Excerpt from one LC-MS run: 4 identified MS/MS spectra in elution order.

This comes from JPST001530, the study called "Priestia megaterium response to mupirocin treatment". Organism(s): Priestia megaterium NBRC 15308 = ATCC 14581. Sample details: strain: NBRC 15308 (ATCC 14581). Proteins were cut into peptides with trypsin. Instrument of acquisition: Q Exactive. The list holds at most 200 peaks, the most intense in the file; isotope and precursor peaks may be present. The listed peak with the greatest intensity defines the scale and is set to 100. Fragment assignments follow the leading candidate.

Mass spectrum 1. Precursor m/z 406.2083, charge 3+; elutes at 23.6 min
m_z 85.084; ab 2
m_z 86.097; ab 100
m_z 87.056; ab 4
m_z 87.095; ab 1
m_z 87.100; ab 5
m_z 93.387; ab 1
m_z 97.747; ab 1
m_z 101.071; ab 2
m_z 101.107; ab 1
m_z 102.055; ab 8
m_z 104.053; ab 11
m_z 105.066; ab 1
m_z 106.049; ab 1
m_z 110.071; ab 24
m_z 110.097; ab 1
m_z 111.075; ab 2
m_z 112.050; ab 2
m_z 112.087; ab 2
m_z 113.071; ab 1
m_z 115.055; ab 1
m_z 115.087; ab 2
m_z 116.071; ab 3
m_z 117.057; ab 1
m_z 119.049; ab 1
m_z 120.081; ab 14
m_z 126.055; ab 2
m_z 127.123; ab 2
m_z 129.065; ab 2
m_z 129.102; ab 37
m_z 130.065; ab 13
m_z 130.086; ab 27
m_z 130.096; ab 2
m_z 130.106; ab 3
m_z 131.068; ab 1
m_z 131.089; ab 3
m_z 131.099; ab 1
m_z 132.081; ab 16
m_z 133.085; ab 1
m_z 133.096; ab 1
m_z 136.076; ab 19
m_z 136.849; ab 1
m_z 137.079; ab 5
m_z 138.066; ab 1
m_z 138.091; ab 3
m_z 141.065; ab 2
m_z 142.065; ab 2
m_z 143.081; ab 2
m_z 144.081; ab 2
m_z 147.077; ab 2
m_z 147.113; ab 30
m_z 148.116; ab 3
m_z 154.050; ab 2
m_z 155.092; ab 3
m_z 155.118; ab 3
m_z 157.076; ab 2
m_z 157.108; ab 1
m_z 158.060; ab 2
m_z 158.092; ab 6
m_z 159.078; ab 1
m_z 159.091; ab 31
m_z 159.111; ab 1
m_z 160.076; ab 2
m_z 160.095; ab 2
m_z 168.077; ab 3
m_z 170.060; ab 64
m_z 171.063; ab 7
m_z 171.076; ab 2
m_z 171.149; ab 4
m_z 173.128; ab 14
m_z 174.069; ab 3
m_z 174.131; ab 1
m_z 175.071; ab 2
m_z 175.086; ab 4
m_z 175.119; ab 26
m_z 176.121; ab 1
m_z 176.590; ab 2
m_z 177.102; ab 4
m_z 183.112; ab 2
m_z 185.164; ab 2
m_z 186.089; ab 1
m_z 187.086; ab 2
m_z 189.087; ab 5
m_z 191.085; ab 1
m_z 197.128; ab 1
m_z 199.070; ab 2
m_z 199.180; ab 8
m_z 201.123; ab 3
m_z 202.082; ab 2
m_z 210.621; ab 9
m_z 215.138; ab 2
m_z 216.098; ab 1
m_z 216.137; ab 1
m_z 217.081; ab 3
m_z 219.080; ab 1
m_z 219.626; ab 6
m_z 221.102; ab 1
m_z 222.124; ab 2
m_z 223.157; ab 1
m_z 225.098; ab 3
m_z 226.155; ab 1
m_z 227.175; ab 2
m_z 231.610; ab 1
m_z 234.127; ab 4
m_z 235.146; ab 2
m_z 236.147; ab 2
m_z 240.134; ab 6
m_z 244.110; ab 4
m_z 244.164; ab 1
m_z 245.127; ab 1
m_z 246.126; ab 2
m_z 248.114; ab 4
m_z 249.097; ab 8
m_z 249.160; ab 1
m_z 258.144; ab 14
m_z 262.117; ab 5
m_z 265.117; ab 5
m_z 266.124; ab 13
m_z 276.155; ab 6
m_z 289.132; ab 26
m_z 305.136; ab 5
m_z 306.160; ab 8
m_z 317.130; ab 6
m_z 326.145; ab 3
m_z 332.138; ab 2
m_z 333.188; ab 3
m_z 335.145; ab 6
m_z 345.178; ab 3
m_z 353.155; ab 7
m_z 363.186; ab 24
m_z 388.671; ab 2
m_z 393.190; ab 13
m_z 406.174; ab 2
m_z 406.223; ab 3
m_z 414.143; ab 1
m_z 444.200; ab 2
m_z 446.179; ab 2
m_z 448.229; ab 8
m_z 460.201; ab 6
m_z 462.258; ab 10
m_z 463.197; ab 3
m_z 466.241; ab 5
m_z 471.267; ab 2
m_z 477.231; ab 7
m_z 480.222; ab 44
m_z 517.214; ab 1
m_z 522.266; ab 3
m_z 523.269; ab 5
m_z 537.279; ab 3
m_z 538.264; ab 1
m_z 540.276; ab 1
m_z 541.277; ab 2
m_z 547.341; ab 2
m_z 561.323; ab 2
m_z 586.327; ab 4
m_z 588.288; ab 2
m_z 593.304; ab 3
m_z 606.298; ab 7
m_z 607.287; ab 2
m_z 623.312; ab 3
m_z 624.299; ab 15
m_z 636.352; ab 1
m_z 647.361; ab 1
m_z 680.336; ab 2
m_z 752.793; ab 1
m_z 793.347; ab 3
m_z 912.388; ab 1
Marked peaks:
* 86.097 = imm. L/I
* 87.100 = imm. L/I M+1
* 101.071 = imm. Q
* 104.053 = imm. M
* 110.071 = imm. H
* 111.075 = imm. H M+1
* 112.087 = imm. R-NH3
* 157.108 = y1-H2O
* 158.092 = y1-NH3
* 168.077 = b3-H2O++
* 175.119 = y1
* 176.121 = y1 M+1
* 231.610 = y4-H2O++
* 248.114 = b2-H2O
* 249.097 = b2-NH3
* 266.124 = b2
* 289.132 = y2-NH3
* 306.160 = y2
* 335.145 = b3-H2O
* 353.155 = b3
* 393.190 = y3
* 448.229 = b4-H2O
* 463.197 = y4-NH3
* 466.241 = b4
* 480.222 = y4
* 537.279 = b5
* 540.276 = y10++
* 593.304 = y5
* 606.298 = b6-H2O
* 607.287 = b6-NH3
* 680.336 = y6
Shortlist: {"HQSIASISSMR": "very high"}
Modifications: none | Precursor mass error: +0.1 ppm | Protein: Aminotransferase (BG04_3606, A0A0B6ALA0)

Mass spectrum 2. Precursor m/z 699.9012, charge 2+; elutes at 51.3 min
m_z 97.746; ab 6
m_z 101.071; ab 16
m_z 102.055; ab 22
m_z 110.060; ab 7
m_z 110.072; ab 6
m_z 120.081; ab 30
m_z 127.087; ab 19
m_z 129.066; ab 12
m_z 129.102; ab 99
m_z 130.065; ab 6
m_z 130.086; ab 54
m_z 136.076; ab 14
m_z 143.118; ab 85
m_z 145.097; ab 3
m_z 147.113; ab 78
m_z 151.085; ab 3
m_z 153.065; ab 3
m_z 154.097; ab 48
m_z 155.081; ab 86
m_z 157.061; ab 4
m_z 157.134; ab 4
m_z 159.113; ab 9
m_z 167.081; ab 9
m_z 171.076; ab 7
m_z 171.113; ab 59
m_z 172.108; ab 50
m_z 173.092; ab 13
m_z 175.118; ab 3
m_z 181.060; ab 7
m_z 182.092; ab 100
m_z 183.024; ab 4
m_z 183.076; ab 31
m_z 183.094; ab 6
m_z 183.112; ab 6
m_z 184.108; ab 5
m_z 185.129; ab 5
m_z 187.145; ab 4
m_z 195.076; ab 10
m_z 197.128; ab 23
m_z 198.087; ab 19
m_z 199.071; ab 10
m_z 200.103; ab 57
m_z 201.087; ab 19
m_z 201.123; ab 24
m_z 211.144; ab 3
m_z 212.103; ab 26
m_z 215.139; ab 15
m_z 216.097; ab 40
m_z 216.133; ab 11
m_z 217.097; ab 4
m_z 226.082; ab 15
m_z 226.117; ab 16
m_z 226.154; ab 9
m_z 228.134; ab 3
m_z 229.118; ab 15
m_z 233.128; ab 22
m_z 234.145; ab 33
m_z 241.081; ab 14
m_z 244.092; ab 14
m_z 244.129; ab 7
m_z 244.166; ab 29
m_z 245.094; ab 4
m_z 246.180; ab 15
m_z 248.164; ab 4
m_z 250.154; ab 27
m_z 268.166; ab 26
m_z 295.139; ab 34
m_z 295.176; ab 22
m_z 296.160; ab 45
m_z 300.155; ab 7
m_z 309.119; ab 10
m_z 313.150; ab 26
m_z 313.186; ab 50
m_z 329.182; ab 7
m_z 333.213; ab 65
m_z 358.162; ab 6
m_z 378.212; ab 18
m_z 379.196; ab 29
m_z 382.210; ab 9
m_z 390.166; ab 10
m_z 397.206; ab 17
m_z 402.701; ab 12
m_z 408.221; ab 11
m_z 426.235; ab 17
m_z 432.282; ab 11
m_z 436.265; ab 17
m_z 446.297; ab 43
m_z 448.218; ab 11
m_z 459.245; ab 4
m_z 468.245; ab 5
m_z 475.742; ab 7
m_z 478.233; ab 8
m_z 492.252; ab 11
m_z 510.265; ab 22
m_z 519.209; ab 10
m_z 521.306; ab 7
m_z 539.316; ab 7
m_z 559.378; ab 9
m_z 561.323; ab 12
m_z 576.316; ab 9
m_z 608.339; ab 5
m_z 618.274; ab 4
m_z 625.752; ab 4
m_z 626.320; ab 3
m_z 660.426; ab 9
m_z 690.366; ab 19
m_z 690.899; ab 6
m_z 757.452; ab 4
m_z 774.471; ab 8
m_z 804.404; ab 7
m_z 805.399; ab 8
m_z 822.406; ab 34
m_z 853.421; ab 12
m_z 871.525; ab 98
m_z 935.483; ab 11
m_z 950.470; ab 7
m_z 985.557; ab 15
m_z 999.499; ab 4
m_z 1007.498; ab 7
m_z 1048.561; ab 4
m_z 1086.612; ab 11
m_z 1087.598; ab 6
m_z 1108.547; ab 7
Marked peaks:
* 101.071 = a1
* 129.102 = y1-H2O
* 130.086 = y1-NH3
* 147.113 = y1
* 172.108 = a2
* 182.092 = b2-H2O
* 183.076 = b2-NH3
* 183.094 = b2-H2O M+1
* 200.103 = b2
* 246.180 = y2
* 295.139 = int. TNP-H2O
* 295.176 = b3-H2O
* 296.160 = b3-NH3
* 313.150 = int. TNP
* 313.186 = b3
* 329.182 = int. ITN
* 333.213 = y3
* 397.206 = b4-NH3
* 426.235 = int. ITNP
* 436.265 = y8++
* 446.297 = y4
* 510.265 = b5-H2O
* 539.316 = int. PNTII
* 559.378 = y5
* 660.426 = y6
* 690.899 = precursor-H2O++
* 774.471 = y7
* 822.406 = b8-H2O
* 871.525 = y8
* 985.557 = y9
* 1086.612 = y10
Shortlist: {"QAITNPNTIISVK": "very high"}
Modifications: none | Precursor mass error: +0.0 ppm | Protein: Chaperone protein DnaK (dnaK, P05646)
Likely interfering peptide: VAEEFDKTATGPYEEVVSK, charge 3, m/z 700.34; its peaks: b2 171.113, y2 234.145, b3 300.155, y4 432.282, y5 561.323, y6 690.366, y9 1007.498, y10 1108.547

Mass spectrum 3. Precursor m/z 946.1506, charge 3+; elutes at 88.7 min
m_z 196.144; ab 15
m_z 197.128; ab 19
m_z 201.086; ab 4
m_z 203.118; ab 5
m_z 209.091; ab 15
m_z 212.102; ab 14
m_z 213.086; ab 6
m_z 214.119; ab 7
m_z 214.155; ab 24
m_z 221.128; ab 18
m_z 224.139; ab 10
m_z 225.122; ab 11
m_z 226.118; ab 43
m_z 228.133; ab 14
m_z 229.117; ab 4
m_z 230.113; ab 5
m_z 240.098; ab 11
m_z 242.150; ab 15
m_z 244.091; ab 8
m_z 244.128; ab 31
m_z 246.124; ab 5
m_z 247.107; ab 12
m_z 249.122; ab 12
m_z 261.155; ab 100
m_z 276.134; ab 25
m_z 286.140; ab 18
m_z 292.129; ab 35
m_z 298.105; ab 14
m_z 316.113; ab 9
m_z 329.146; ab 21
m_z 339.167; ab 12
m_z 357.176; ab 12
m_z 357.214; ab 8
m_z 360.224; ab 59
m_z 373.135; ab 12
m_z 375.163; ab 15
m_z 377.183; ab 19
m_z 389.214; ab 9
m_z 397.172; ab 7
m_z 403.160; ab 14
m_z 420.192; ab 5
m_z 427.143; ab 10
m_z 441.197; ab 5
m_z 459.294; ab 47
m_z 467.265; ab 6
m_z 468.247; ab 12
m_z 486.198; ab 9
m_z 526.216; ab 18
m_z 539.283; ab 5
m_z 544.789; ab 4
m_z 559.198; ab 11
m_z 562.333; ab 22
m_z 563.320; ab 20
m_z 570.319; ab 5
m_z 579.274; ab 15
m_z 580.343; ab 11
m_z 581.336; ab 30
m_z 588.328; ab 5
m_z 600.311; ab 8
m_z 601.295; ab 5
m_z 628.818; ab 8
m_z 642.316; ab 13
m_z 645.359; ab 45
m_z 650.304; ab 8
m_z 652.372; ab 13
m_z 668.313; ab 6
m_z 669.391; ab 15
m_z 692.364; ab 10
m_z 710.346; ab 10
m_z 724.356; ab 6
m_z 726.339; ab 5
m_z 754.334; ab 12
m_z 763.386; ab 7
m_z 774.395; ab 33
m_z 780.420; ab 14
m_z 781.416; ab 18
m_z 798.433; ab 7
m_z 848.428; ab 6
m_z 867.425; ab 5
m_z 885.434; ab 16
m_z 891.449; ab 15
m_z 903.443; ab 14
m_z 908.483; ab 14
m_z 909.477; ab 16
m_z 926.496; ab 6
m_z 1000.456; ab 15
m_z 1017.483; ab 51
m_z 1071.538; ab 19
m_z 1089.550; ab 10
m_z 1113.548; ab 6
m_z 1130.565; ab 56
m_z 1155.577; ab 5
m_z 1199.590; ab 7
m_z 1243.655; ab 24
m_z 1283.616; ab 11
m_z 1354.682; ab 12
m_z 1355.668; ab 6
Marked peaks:
* 201.086 = int. AE
* 212.102 = int. QT-H2O
* 214.119 = int. VN
* 214.155 = a2
* 221.128 = int. TF-CO
* 224.139 = b2-H2O
* 225.122 = b2-NH3
* 228.133 = int. LN
* 229.117 = int. LD
* 230.113 = int. QT
* 242.150 = b2
* 244.091 = int. NE
* 244.128 = y2-NH3
* 249.122 = int. TF
* 261.155 = y2
* 276.134 = int. FQ
* 286.140 = int. GEV
* 292.129 = int. QY
* 298.105 = int. EEG-H2O
* 316.113 = int. EEG
* 329.146 = int. AEQ
* 339.167 = b3-H2O
* 357.176 = b3
* 357.214 = int. LDK
* 360.224 = y3
* 373.135 = int. NEE
* 377.183 = int. QTF
* 389.214 = int. FQI
* 459.294 = y4
* 467.265 = b4-H2O
* 468.247 = b4-NH3
* 570.319 = y5-H2O
* 580.343 = b5-H2O
* 581.336 = b5-NH3
* 588.328 = y5
* 600.311 = b10-H2O++
* 645.359 = y6
* 652.372 = b6-NH3
* 669.391 = b6
* 724.356 = b12-H2O++
* 774.395 = y7
* 780.420 = b7-H2O
* 781.416 = b7-NH3
* 798.433 = b7
* 885.434 = y8-H2O
* 903.443 = y8
* 908.483 = b8-H2O
* 909.477 = b8-NH3
* 926.496 = b8
* 1000.456 = y9-NH3
* 1017.483 = y9
* 1071.538 = b9-H2O
* 1089.550 = b9
* 1113.548 = y10-NH3
* 1130.565 = y10
* 1199.590 = b10-H2O
* 1243.655 = y11
* 1354.682 = y23++
Shortlist: {"QLDKIAEQYQTFQILNEEGEVVNK": "very high"}
Modifications: none | Precursor mass error: +0.3 ppm | Protein: Pyruvate dehydrogenase E1 component subunit alpha (pdhA, A0A0B6ALP0)

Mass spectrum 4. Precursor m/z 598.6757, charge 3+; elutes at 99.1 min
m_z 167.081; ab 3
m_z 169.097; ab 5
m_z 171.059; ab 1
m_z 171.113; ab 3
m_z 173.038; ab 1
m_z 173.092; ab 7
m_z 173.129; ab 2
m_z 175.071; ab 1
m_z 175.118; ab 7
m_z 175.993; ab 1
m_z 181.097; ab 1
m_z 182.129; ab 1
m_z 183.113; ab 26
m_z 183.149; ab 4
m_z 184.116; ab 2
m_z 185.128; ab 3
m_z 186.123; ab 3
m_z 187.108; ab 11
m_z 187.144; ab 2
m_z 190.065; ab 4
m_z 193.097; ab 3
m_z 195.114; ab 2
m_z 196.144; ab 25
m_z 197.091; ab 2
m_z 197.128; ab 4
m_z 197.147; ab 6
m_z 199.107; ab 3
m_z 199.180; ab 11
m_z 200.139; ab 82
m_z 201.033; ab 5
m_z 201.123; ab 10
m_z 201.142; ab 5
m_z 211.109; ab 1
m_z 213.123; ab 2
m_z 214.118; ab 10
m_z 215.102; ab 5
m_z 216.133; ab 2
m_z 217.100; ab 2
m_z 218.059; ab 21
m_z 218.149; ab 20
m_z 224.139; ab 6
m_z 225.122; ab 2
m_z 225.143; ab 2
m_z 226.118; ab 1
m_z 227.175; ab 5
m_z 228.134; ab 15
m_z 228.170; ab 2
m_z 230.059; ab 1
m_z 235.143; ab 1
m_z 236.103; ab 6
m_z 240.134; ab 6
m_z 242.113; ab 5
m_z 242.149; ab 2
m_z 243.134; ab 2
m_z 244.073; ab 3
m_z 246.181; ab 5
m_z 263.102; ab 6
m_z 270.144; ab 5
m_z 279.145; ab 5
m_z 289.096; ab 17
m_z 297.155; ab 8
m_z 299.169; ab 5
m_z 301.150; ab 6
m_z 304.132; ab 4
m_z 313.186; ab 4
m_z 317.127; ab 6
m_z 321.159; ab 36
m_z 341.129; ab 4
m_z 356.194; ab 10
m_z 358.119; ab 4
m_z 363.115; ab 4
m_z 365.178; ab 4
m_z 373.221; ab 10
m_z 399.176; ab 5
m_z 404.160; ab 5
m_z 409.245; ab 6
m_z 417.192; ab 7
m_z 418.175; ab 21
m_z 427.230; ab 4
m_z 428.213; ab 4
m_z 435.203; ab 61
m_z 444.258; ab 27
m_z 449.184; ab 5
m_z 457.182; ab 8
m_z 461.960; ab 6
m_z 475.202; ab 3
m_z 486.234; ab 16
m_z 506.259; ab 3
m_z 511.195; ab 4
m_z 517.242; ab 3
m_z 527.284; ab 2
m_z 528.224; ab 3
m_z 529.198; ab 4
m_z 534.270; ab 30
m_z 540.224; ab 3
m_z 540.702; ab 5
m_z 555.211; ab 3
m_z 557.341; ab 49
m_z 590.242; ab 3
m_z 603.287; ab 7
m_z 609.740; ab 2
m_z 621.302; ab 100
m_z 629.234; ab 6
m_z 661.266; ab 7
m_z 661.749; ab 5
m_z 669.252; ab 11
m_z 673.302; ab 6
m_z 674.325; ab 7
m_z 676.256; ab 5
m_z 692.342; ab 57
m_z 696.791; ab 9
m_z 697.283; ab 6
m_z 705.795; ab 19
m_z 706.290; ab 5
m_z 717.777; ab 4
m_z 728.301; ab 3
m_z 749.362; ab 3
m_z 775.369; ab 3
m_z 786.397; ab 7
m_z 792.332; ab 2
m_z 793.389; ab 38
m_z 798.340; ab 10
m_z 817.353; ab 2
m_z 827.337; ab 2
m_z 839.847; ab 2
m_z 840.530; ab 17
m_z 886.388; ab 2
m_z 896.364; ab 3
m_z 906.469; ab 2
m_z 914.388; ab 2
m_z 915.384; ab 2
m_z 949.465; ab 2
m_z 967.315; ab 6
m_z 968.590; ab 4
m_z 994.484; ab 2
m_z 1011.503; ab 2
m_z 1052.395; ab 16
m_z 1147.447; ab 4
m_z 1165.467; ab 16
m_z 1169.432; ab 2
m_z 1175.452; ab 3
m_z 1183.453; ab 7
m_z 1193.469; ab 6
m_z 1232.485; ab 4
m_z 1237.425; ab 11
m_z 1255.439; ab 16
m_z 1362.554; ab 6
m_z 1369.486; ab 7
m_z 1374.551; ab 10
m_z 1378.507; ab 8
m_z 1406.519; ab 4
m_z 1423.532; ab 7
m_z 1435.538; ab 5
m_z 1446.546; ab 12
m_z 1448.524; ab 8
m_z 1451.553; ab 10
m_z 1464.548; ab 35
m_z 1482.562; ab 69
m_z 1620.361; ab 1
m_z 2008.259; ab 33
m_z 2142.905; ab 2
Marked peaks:
* 175.118 = y1
* 187.108 = a2
* 197.091 = b2-H2O
* 214.118 = y4-NH3++
* 215.102 = b2
* 356.194 = y3-NH3
* 373.221 = y3
* 427.230 = y4-NH3
* 428.213 = b4
* 444.258 = y4
* 527.284 = b5
* 557.341 = y5
* 840.530 = y8
* 968.590 = y9
* 994.484 = b10-NH3
* 1011.503 = b10
Shortlist: {"VDVNVDAIQGLIIAPTR": "high"}
Modifications: none | Precursor mass error: +0.3 ppm | Protein: DEAD-box ATP-dependent RNA helicase CshA (cshA, A0A0B6AW52)